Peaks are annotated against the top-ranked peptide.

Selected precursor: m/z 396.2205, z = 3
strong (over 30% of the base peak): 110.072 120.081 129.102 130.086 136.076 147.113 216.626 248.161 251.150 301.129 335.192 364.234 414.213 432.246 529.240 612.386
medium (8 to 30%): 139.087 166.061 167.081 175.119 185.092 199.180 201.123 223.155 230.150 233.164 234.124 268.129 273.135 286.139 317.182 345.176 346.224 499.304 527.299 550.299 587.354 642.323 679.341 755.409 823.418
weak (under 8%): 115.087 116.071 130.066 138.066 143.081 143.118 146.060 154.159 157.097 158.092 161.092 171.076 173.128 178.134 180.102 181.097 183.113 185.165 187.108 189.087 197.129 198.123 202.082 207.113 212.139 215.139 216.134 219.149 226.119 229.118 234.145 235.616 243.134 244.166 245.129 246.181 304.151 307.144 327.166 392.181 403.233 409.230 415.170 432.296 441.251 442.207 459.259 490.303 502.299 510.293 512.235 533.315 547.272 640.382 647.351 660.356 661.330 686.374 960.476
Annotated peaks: {"Imm-H": 110.072, "y2-NH3^2+": 116.071, "y1-H2O": 129.102, "y1-NH3": 130.086, "Imm-Y": 136.076, "y1": 147.113, "internal-PS-CO": 157.097, "internal-ST-CO": 161.092, "internal-PS-H2O": 167.081, "internal-ST-H2O": 171.076, "internal-PS": 185.092, "internal-ST": 189.087, "a2": 199.180, "internal-LD-CO": 201.123, "y4^2+": 216.626, "internal-LH-CO": 223.155, "internal-LD": 229.118, "y2-H2O": 230.150, "y2": 248.161, "internal-LH": 251.150, "internal-PST-H2O": 268.129, "internal-HY-CO": 273.135, "internal-PST": 286.139, "internal-HY": 301.129, "y3-H2O": 317.182, "y3": 335.192, "b3-H2O": 346.224, "b3": 364.234, "internal-YLD": 392.181, "internal-LHY": 414.213, "y4": 432.246, "a4": 499.304, "b4": 527.299, "internal-HYLD": 529.240, "y5": 547.272, "a5": 612.386, "b5": 640.382, "y6": 660.356, "b6": 755.409, "y7": 823.418, "y8": 960.476}
Matches: {"LLHYLDPSTK": 0.99}
Chemical formula: C55H87N13O16; Mass error: +0.2 ppm; Bonds covered: 8 of 9; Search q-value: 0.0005; Order not shown by the fragments: none

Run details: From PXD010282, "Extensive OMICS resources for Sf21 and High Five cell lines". Species in the dataset: Spodoptera frugiperda and Trichoplusia ni. The sample: strain: Sf21; material: cells; extract: tryptic peptides, high pH reversed-phase prefractionated; method: MaxQuant Andromeda peak list, HCD FTMS. Proteins were digested with trypsin. Fragment peaks have been charge-reduced to 1+ wherever their charge could be determined.